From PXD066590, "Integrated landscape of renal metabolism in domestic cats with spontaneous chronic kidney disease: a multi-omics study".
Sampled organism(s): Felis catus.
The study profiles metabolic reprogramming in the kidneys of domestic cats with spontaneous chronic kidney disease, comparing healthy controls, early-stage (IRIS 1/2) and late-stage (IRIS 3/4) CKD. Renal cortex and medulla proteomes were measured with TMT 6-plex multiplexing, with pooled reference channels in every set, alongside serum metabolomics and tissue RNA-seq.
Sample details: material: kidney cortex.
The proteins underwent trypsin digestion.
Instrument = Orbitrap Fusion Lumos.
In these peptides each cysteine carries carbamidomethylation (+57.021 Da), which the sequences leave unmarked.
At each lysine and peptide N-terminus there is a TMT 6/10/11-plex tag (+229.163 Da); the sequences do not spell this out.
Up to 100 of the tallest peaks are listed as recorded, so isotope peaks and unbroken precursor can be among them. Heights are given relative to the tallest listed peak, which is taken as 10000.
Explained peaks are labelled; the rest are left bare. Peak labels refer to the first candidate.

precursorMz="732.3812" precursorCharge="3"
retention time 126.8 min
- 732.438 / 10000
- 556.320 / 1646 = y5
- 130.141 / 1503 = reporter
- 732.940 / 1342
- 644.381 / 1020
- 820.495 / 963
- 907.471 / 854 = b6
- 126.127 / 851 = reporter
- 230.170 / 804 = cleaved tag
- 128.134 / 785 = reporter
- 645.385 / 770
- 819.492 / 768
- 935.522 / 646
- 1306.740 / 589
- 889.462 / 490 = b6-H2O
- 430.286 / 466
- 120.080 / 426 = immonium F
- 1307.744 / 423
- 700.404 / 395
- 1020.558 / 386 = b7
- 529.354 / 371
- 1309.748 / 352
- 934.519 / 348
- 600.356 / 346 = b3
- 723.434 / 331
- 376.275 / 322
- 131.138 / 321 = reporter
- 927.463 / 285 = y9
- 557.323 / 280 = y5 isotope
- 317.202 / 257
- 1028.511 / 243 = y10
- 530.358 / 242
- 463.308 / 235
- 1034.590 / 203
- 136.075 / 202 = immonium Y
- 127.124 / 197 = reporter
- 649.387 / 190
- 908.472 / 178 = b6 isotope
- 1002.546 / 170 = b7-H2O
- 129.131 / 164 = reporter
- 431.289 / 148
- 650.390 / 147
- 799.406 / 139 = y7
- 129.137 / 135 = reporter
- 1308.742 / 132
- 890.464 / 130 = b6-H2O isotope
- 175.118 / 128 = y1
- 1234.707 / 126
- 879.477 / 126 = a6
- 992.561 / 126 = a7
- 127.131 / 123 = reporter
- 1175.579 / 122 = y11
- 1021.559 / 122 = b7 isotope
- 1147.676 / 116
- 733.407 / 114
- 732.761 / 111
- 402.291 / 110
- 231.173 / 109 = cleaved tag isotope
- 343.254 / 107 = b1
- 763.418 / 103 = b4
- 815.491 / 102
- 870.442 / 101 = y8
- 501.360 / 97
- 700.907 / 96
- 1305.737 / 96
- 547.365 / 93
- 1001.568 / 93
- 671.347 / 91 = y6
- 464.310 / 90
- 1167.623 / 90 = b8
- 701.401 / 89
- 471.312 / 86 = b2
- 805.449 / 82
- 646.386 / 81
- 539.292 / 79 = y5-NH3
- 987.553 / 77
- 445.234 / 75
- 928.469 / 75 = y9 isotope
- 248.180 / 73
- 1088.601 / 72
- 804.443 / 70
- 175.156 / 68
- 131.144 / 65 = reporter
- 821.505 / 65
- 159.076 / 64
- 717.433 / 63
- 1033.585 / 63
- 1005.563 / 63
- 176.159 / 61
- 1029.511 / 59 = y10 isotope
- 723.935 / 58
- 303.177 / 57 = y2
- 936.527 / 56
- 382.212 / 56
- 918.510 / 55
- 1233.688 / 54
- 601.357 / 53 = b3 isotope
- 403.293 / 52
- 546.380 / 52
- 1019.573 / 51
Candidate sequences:
1. LQEYGSIFTGAQDPGVQR (0.99)
Mods: only the fixed ones | Chemical formula: C94[13C]4H152N25[15N]O31 | Monoisotopic mass: 2194.1221 Da | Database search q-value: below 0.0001 | Protein's organism: Felis catus | Order not fixed by the main ion series: G5-S6, P14-V16